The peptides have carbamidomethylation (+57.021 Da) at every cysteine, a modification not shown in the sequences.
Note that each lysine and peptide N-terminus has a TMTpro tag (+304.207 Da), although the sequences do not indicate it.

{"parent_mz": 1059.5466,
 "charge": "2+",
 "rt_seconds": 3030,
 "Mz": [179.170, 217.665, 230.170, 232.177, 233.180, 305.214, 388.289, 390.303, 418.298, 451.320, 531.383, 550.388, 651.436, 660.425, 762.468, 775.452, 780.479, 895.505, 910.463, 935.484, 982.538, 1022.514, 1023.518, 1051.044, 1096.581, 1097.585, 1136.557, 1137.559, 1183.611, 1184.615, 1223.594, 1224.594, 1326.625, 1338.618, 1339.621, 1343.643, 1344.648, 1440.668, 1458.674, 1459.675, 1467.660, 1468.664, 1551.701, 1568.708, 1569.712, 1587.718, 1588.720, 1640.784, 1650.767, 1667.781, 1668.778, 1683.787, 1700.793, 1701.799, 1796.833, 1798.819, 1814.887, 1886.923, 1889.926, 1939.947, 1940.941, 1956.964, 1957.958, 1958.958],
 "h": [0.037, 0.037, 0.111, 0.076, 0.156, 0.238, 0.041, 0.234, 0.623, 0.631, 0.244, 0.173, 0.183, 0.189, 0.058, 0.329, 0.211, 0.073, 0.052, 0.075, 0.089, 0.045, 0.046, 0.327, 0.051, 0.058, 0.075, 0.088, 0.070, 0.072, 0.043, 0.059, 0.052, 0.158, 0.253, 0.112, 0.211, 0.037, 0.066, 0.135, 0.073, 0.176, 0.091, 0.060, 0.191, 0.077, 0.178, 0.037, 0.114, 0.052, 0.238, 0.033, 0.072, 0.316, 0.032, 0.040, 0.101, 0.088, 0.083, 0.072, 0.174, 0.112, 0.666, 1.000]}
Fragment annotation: 451.320 -> y1; 550.388 -> y2; 651.436 -> y3; 780.479 -> y4; 895.505 -> y5; 982.538 -> y6; 1096.581 -> y7; 1183.611 -> y8; 1343.643 -> y9; 1458.674 -> y10; 1587.718 -> y11; 1700.793 -> y12; 418.298 -> b1; 531.383 -> b2; 660.425 -> b3; 775.452 -> b4; 935.484 -> b5; 1022.514 -> b6; 1136.557 -> b7; 1223.594 -> b8; 1338.618 -> b9; 1467.660 -> b10; 1568.708 -> b11; 1667.781 -> b12; 762.468 -> y4-18; 1326.625 -> y9-17; 1440.668 -> y10-18; 1569.712 -> y11-18; 390.303 -> a1; 1051.044 -> parent-17^2; 305.214 -> whole tag; 1023.518 -> b6 isotope; 1097.585 -> y7 isotope; 1137.559 -> b7 isotope; 1184.615 -> y8 isotope; 1224.594 -> b8 isotope; 1339.621 -> b9 isotope
Candidates:
#1 IIEDCSNSDETVK	0.99
Molecular formula: C76[13C]14H150N18[15N]4O33S; Calculated mass: 2117.0807 Da; Mass error: -1.0 ppm; Matched intensity: 55%; Bonds covered: 12 of 12; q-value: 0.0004; Precursor neutral mass: 2117.079 Da; Order taken from the database: none

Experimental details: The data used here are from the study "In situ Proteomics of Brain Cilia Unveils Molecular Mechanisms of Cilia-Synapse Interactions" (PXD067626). The sample was taken from Mus musculus. Digestion protease: trypsin. Precursors were fragmented using HCD.